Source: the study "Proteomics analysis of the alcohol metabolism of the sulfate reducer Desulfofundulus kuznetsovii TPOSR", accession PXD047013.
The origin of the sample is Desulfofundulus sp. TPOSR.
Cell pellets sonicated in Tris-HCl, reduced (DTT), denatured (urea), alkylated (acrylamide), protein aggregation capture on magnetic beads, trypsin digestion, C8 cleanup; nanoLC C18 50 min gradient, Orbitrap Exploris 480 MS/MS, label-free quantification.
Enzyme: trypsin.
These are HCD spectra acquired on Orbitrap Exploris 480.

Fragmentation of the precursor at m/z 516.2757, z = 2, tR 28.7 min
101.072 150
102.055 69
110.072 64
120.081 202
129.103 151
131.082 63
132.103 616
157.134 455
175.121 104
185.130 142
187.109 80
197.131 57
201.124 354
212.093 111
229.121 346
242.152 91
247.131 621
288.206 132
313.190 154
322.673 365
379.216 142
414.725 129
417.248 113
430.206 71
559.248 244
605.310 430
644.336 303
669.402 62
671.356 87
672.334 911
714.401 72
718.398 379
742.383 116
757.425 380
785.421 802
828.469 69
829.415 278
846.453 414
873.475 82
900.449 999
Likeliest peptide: ASDREILDL
Assignment confidence: 0.99
Chemical formula: C43H74N12O17 | Monoisotopic mass: 1030.5295 Da | Error: +7.1 ppm | Intensity explained: 53% | Bond coverage: 6 of 8 | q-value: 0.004 | Protein: Chemotaxis protein CheA (SAMN02745219_02756, A0A1M6K131) | Order not shown by the fragments: A1-S2, D3-R4
Annotation:
900.45,b8
672.33,b6
785.42,b7
247.13,y2
132.10,y1
757.43,a7
229.12,y2-H2O
644.34,a6
559.25,b5
873.48,y7
430.21,b4
102.06,Imm-E
131.08,a2